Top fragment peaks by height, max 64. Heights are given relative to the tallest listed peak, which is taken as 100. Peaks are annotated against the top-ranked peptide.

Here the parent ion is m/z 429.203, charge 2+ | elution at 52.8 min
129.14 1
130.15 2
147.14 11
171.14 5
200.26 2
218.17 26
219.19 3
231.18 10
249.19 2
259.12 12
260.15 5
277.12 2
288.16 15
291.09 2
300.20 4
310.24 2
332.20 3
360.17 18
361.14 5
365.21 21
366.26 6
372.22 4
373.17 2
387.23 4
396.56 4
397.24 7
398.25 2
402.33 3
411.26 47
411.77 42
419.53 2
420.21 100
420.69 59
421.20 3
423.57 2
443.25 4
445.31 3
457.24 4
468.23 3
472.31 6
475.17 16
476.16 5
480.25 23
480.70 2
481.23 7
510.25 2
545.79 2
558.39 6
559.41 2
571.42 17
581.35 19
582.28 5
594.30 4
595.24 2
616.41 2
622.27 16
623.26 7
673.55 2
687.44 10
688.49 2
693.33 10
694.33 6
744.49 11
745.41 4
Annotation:
147.14 y1+
218.17 y2+
365.21 y3+
480.25 y4+
581.35 y5+
277.12 b2+
259.12 b2-H2O+
360.17 b3-H2O+
475.17 b4-H2O+
622.27 b5-H2O+
693.33 b6-H2O+
249.19 a2+
420.21 p-H2O++
361.14 b3-H2O+ iso1
366.26 y3+ iso1
476.16 b4-H2O+ iso1
582.28 y5+ iso1
623.26 b5-H2O+ iso1
694.33 b6-H2O+ iso1
Call: EFTDFAK
Certainty: almost certain
Elemental formula: C40H56N8O13 | Intensity explained: 49% | Cleavages seen: 5 of 6 | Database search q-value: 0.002 | Protein: Gfo/Idh/MocA-like oxidoreductase N-terminal domain-containing protein (AB1Y20_012097, A0AB34IR29) | Location: 297-303 | Neutral mass: 856.391 Da | Stretches of unproven order: E1-F2

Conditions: The sample material stems from Prymnesium parvum. Sample conditions: strain: 12B1; material: lyophilized cell pellet; extract: tryptic peptides (urea/SDS lysate). The protease here was trypsin. MS instrument: Orbitrap Fusion | fragmentation: CID. MS2 resolution: low (0.5 m/z tolerance).